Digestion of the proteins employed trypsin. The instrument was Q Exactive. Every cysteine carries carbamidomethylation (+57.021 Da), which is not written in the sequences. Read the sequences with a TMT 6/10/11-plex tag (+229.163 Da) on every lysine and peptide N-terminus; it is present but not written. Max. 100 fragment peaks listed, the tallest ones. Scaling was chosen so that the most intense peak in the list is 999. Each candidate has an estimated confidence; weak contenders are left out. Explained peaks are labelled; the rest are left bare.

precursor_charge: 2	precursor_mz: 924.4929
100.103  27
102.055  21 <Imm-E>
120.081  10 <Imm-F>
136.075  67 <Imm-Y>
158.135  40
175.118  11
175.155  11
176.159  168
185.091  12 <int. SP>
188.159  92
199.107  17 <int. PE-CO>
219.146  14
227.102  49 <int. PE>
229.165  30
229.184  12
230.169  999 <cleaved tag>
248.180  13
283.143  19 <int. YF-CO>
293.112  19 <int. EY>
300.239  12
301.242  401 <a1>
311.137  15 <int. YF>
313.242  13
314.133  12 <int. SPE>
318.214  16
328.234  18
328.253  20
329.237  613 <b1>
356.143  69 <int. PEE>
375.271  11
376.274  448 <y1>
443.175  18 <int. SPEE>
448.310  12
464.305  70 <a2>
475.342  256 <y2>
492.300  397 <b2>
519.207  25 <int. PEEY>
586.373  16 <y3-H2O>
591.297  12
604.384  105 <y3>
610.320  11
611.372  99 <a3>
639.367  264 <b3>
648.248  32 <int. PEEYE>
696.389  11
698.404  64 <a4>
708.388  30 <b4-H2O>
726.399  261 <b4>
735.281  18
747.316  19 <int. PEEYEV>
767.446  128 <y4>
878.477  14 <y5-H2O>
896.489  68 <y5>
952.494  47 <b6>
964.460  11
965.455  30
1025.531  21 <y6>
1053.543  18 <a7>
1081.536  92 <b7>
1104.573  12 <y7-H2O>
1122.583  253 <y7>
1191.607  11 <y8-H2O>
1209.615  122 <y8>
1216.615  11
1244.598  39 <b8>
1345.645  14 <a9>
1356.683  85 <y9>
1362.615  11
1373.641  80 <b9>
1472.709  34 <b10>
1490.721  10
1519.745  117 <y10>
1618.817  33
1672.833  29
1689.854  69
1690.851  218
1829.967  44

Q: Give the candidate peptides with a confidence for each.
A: VYFSPEEYEVK
Posterior probability: 0.99

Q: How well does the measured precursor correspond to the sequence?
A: Calculated m/z: 924.4952; error: -2.5 ppm.

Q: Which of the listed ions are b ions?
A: b1, b2, b3, b4, b6, b7, b8, b9 and b10.